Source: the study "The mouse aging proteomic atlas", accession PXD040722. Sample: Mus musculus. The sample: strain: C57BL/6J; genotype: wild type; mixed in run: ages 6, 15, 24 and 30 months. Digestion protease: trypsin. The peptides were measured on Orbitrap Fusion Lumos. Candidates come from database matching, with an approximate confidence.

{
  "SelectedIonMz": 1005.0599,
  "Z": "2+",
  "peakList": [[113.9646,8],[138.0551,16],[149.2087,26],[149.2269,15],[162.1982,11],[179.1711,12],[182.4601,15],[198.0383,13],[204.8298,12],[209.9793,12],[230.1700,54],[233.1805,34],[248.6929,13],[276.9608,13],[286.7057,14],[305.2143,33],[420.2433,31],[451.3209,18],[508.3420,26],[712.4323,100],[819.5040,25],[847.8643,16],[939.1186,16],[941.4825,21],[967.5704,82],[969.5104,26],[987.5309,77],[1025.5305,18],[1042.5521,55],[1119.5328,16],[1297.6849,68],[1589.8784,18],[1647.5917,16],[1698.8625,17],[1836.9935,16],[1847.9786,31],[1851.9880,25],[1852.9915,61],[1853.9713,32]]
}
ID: (+304.21)-DK(+304.21)DQSDGFGK(+304.21), secure
Modifications: a TMTpro tag on the N-terminus, a TMTpro tag on K2 and a TMTpro tag on K10 | Elemental formula: C69[13C]21H144N16[15N]6O28 | Theoretical neutral mass: 2008.1047 Da | Intensity explained: 40% | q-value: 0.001 | Species: Mus musculus | Order not fixed by the main ion series: K2-D3, Q4-D6, G7-F8
Peak assignments:
451.3209  y1
508.3420  y2
712.4323  y4
1042.5521  y7
1589.8784  y9
420.2433  b1
967.5704  b3
1297.6849  b6
1025.5305  y7-NH3
305.2143  intact tag